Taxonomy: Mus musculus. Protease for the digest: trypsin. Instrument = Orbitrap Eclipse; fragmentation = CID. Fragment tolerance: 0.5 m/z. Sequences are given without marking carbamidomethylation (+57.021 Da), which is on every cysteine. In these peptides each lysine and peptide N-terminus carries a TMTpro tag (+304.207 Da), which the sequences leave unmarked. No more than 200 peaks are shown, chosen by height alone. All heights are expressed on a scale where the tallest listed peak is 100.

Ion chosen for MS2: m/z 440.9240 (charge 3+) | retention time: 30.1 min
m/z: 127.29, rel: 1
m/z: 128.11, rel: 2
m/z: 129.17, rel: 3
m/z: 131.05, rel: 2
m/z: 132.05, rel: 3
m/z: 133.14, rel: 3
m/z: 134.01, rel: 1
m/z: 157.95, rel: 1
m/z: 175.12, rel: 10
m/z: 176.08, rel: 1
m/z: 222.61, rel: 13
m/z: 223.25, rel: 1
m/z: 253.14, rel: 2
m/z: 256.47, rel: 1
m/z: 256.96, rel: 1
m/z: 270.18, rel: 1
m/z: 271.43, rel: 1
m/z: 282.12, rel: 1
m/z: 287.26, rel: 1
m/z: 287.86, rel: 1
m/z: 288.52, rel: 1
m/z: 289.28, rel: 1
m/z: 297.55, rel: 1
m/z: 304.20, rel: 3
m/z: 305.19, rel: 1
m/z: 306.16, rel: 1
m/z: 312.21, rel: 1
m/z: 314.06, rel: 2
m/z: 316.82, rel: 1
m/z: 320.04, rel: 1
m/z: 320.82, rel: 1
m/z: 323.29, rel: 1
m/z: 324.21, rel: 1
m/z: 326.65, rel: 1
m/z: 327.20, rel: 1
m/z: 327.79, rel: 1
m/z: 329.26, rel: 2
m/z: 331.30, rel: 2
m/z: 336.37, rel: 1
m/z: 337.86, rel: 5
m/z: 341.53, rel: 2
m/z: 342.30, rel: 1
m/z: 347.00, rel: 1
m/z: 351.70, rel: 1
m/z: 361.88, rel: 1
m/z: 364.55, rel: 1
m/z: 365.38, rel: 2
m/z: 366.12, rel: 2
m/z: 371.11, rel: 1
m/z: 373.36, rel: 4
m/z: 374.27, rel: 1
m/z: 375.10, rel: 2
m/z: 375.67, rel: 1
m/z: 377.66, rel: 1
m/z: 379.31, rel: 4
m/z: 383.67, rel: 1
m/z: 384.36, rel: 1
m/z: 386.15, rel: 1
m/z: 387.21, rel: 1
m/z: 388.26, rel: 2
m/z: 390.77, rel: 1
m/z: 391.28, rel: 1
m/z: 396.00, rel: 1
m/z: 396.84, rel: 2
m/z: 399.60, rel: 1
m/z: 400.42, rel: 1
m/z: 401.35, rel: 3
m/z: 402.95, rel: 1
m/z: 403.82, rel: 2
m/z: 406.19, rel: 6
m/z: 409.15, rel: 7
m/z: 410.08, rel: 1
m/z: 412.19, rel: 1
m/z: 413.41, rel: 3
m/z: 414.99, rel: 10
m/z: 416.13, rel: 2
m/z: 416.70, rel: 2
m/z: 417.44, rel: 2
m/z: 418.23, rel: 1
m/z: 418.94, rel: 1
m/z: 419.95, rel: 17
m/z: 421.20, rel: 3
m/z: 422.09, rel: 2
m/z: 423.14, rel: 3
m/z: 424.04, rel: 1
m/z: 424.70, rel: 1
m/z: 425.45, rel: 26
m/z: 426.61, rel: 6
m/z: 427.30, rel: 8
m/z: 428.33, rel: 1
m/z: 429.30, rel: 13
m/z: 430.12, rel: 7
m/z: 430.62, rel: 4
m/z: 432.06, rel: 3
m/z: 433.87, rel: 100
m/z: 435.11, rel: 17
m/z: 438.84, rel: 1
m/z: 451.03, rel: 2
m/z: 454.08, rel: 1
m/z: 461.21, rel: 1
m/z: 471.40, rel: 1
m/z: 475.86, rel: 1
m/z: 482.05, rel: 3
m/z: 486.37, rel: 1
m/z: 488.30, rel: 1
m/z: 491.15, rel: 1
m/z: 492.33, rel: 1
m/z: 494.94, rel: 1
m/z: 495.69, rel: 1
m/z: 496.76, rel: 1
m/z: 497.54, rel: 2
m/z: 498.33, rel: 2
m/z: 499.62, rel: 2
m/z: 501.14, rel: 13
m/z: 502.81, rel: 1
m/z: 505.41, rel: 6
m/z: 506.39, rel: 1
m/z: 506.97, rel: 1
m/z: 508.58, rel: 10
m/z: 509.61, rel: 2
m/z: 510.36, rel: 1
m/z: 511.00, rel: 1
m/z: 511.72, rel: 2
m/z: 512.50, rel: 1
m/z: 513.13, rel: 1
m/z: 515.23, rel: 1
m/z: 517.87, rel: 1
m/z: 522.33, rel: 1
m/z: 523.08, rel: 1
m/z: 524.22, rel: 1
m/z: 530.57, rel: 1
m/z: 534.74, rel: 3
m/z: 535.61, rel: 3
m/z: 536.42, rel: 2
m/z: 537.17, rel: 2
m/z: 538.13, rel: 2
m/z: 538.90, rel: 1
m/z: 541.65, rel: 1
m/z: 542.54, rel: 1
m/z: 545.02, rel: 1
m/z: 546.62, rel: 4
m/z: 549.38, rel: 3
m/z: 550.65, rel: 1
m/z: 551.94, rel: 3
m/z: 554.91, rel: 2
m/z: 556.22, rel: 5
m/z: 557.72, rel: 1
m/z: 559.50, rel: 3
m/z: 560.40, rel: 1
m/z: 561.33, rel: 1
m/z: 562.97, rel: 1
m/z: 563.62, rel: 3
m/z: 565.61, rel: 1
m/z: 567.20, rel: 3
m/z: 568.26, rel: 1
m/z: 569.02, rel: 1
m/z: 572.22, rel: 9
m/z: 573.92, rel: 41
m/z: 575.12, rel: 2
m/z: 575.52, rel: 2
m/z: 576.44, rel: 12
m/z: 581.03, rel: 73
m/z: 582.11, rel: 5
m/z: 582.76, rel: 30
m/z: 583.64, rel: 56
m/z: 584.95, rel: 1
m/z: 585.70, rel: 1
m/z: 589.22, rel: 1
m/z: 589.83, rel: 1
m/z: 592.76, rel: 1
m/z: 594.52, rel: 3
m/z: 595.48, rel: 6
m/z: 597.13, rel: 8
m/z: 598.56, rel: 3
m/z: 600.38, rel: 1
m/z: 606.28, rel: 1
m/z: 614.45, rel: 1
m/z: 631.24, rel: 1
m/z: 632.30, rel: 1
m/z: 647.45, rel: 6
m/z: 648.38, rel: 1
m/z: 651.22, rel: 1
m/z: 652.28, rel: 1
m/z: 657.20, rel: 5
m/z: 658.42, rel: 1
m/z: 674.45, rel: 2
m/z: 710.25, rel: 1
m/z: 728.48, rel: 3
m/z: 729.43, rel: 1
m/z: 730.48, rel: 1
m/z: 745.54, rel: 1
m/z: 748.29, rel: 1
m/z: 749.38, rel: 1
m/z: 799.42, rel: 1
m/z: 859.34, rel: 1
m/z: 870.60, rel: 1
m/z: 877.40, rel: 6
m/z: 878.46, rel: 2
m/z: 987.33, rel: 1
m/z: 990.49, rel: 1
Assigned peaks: 573.92 b8++, 222.61 y3++, 576.44 b3, 175.12 y1, 647.45 b4, 505.41 b2, 877.40 b6, 337.86 y5++, 373.36 y6++, 878.46 b6 isotope, 648.38 b4 isotope, 506.39 b2 isotope
Shortlist:
1. EAAATEIRR (firm)
Modifications: only the fixed ones
Share of listed intensity explained: 14%
Cleavages seen: 5 of 8
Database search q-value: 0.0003
Source protein: C-terminal-binding protein 2 (Ctbp2, P56546)
Measured neutral mass: 1319.750 Da